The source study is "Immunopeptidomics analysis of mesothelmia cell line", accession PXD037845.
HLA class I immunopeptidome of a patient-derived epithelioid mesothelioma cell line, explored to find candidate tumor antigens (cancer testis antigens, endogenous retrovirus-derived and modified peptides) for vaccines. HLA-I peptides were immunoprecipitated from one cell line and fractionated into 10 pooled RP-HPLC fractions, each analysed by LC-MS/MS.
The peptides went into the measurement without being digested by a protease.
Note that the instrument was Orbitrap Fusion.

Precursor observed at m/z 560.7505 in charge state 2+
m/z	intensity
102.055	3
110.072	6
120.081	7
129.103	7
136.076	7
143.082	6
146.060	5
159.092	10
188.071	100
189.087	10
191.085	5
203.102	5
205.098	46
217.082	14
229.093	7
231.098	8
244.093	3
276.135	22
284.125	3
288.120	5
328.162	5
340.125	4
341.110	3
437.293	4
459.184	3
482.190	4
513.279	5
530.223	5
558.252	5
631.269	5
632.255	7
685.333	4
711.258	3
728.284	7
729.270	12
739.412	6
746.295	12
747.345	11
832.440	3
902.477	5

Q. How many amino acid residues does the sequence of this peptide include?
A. The peptide has 10 residues.

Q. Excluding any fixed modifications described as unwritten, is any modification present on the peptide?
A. No, none to report.

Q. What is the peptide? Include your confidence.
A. SEATENNVAW (confidence 99%)

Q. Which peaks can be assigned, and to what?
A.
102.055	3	immonium E
110.072	6	?
120.081	7	?
129.103	7	?
136.076	7	?
143.082	6	?
146.060	5	?
159.092	10	immonium W
188.071	100	?
189.087	10	a2
191.085	5	?
203.102	5	?
205.098	46	y1
217.082	14	b2
229.093	7	?
231.098	8	?
244.093	3	?
276.135	22	y2
284.125	3	?
288.120	5	b3
328.162	5	NNV internal
340.125	4	?
341.110	3	?
437.293	4	?
459.184	3	TENN internal
482.190	4	?
513.279	5	?
530.223	5	?
558.252	5	?
631.269	5	?
632.255	7	b6
685.333	4	?
711.258	3	?
728.284	7	b7-H2O
729.270	12	b7-NH3
739.412	6	?
746.295	12	b7
747.345	11	?
832.440	3	?
902.477	5	?